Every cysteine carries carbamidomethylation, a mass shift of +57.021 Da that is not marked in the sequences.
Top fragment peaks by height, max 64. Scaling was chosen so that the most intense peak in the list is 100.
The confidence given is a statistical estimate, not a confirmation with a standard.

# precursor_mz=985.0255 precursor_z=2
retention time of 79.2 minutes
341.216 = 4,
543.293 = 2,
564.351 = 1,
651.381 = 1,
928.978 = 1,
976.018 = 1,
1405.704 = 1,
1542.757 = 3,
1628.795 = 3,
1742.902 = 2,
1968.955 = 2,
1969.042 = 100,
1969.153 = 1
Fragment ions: 341.216 -> y3 | 543.293 -> y5 | 564.351 -> b5 | 651.381 -> b6 | 976.018 -> prec-H2O++ | 1405.704 -> y13 | 1542.757 -> y14 | 1742.902 -> y16 | 1969.042 -> prec
Possible peptides: {"IILSHSATDFLLDAMPPK": "90%"}
Modified residues: none; Elemental formula: C90H145N21O26S; Precursor mass error: -1.3 ppm; Matched intensity: 94%; Backbone bonds with an ion: 6 of 17; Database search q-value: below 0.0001; Measured neutral mass: 1968.036 Da; Residues the ladder does not order: L3-S4, A7-D13, A14-M15, P16-K18

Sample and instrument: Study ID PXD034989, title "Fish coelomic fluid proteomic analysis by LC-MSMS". The peptides result from digestion with trypsin. The instrument used was timsTOF Pro.